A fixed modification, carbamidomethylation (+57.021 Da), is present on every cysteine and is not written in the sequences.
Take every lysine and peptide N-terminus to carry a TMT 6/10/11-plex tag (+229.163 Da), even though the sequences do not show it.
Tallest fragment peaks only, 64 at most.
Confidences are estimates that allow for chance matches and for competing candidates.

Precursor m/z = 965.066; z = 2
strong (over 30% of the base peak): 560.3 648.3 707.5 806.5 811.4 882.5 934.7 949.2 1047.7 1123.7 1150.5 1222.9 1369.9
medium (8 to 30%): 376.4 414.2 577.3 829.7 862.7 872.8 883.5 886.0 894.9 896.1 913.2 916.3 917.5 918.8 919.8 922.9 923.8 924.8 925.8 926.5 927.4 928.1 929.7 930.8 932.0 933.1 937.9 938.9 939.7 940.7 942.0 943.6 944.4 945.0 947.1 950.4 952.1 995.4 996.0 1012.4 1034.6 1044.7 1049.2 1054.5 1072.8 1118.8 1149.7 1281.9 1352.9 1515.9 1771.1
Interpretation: AIYAYALQVFPSK - almost certain
Molecular formula: C88[13C]8H147N17[15N]2O22; Explained intensity: 51%; Bonds covered: 10 of 12; From protein: Pre-mRNA-processing factor 6 (PRPF6, O94906); Location: 561-573
Assigned peaks: [(376.4, "y1"), (560.3, "y3"), (707.5, "y4"), (806.5, "y5"), (934.7, "y6"), (1047.7, "y7"), (1118.8, "y8"), (1281.9, "y9"), (1352.9, "y10"), (1515.9, "y11"), (414.2, "b2"), (577.3, "b3"), (648.3, "b4"), (811.4, "b5"), (882.5, "b6"), (1123.7, "b8"), (1222.9, "b9"), (1369.9, "b10"), (883.5, "b6 isotope")]

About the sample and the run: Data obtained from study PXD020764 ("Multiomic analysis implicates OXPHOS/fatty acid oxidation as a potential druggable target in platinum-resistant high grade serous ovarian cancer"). Sampled organism(s): Homo sapiens. Conditions of this sample: material: cells; health: high grade serous ovarian cancer; extract: acetyl-lysine peptide enrichment (acetylome); multiplexed conditions: cell line pairs (platinum-sensitive and resistant), carboplatin 8 h, 24 h or vehicle, plus bridge channel. Proteolysis was carried out with trypsin. Instrument: Orbitrap Fusion, CID. Fragments were measured at unit resolution, so match them within 0.5 m/z.